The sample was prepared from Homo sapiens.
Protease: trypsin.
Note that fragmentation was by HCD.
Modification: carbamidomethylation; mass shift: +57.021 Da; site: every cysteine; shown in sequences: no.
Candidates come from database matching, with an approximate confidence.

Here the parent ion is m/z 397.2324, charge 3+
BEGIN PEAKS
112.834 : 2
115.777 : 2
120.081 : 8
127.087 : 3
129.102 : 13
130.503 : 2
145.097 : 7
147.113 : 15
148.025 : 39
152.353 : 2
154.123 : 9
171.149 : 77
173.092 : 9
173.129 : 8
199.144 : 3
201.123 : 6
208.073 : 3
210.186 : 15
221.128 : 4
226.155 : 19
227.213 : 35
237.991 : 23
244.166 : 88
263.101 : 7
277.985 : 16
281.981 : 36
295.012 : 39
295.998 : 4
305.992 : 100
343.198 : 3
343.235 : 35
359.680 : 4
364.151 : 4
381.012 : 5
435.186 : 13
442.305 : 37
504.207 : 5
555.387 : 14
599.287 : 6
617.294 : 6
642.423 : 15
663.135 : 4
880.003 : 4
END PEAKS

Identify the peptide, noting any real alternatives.
ATFDISLVVPK
Confidence: high

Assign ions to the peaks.
y2 = 244.166, y4 = 442.305, y3 = 343.235, y2-H2O = 226.155, y6 = 642.423, y1 = 147.113, y5 = 555.387, y1-H2O = 129.102, b4 = 435.186, b2 = 173.092, immonium F = 120.081, a2 = 145.097, b6-H2O = 617.294, TFD internal = 364.151